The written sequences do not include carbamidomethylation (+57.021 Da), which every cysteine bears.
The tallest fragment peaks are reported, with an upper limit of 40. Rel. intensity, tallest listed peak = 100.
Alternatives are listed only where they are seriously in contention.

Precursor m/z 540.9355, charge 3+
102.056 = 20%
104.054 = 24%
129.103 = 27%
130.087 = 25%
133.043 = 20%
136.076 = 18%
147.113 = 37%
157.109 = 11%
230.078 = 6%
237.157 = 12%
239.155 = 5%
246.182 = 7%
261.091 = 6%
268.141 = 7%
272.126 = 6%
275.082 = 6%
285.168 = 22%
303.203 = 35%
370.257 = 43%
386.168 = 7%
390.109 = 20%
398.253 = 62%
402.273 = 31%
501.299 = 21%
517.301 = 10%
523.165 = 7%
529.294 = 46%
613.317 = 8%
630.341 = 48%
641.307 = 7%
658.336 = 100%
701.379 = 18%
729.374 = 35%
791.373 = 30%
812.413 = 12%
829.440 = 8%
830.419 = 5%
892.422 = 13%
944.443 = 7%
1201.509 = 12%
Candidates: {"RQIMEATCNDVGVK": "very strong, 99%"}
Modified residues: only the fixed ones; Monoisotopic mass: 1619.7760 Da; Bond coverage: 11 of 13; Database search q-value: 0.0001; Order not shown by the fragments: R1-Q2, C8-N9
Interpreted peaks: 102.056: immonium E, 104.054: immonium M, 129.103: y1-H2O, 130.087: y1-NH3, 133.043: immonium C(cam), 147.113: y1, 230.078: internal-ND, 246.182: y2, 261.091: internal-ME, 268.141: b2-NH3, 272.126: internal-DVG, 275.082: internal-CN, 285.168: b2, 303.203: y3, 370.257: a3, 386.168: internal-NDVG, 390.109: internal-CND, 398.253: b3, 402.273: y4, 501.299: a4, 517.301: y5, 529.294: b4, 630.341: a5, 641.307: b5-NH3, 658.336: b5, 701.379: a6, 729.374: b6, 791.373: y7, 812.413: b7-H2O, 830.419: b7, 892.422: y8, 1201.509: b10-H2O

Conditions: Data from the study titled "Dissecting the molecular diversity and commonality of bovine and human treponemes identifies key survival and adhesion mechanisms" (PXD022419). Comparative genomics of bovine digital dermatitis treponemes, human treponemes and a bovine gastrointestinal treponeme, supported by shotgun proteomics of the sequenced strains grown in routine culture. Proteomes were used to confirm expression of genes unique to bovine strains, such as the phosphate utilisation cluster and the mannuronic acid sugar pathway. Experimental condition: organism: Treponema sp. T19; material: cell pellet. The enzyme used for digestion was trypsin. For these measurements the instrument was Q Exactive.